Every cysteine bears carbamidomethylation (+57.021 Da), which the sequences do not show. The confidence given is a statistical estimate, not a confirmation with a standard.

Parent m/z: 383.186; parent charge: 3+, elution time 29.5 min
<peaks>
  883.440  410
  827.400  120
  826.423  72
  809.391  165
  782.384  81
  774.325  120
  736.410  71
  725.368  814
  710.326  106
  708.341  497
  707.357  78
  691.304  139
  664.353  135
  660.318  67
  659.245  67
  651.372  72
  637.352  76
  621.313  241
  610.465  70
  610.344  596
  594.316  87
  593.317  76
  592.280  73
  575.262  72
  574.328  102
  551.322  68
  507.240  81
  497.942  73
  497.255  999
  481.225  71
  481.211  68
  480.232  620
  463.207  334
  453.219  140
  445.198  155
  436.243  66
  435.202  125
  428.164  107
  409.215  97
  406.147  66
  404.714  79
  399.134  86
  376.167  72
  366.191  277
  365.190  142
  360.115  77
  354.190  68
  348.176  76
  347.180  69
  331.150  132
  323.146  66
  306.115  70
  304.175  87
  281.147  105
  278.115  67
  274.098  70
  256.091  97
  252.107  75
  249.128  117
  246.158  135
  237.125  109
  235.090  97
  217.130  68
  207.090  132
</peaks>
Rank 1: TYGTDINHAR
P(correct): 99%
Mods: none
Calculated mass: 1146.5418 Da
Share of listed intensity explained: 52%
Protein: Phosphatidylethanolamine N-methyltransferase (cho2, O74787)
Species: Schizosaccharomyces pombe
Neutral mass: 1146.536 Da
Fragment assignments:
237.125 → a2
246.158 → y2
249.128 → y4^2+
323.146 → internal-NHA
366.191 → y3-17
404.714 → y7-18^2+
480.232 → y4-17
497.255 → y4
593.317 → y5-17
610.344 → y5
707.357 → y6-18
708.341 → y6-17
725.368 → y6
809.391 → y7-17
826.423 → y7
883.440 → y8

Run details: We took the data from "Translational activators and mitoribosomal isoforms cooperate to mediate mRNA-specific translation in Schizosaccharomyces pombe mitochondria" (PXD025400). Sample organism: Schizosaccharomyces pombe 927. Recorded for this sample: material: mitochondria; extract: anti-cMyc immunoprecipitate. Proteolytic enzyme: trypsin. Run on timsTOF Pro.